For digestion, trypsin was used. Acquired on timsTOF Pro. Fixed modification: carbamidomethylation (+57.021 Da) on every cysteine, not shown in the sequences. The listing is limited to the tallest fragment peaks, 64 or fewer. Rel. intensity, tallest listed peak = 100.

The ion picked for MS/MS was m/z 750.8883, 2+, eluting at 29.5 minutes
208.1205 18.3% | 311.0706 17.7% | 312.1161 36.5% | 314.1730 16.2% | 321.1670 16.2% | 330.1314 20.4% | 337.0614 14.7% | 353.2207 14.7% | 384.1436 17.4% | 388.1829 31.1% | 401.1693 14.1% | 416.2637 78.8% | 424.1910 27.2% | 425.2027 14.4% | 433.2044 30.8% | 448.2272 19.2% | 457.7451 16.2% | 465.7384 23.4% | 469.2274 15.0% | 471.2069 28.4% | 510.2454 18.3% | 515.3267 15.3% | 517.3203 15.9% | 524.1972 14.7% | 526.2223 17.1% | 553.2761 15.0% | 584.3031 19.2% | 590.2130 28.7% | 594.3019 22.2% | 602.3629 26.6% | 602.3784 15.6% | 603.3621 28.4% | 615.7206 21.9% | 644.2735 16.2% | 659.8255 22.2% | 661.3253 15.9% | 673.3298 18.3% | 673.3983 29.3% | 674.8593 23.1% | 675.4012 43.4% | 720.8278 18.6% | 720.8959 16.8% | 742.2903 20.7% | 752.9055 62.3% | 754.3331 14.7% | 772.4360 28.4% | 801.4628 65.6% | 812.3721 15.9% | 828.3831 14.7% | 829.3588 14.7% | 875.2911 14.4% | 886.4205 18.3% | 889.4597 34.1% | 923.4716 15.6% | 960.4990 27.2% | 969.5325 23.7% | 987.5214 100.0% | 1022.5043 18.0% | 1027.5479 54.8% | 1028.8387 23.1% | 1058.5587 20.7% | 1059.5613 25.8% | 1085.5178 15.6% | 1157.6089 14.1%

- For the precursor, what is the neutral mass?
  Neutral mass = 2 × (m/z − 1.00728) = 1499.762 Da.

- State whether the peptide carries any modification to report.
  Nope.

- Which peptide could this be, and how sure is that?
  ALEEAGEQASVALGR
Posterior probability: 0.99

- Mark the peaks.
  314.1730 = b3 | 330.1314 = internal-EEA | 416.2637 = y4 | 425.2027 = b4-H2O | 515.3267 = y5 | 594.3019 = y12^2 | 602.3629 = y6 | 673.3983 = y7 | 801.4628 = y8 | 828.3831 = b8 | 987.5214 = y10 | 1058.5587 = y11 | 1059.5613 = y11 isotope | 1085.5178 = b11

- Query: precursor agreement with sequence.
  The calculated m/z equals 750.8863; accordingly, the error equals +2.7 ppm.

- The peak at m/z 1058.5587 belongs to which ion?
  The peak at m/z 1058.5587 is the ion y11, which here means the last 11 residues (AGEQASVALGR), charge 1+.

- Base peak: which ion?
  m/z 987.5214 is assigned as y10, that is, the last 10 residues (GEQASVALGR), charge 1+.

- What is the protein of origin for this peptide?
  Uncharacterized protein (CCNA_03357, A0A0H3CD23), residues 79 to 93.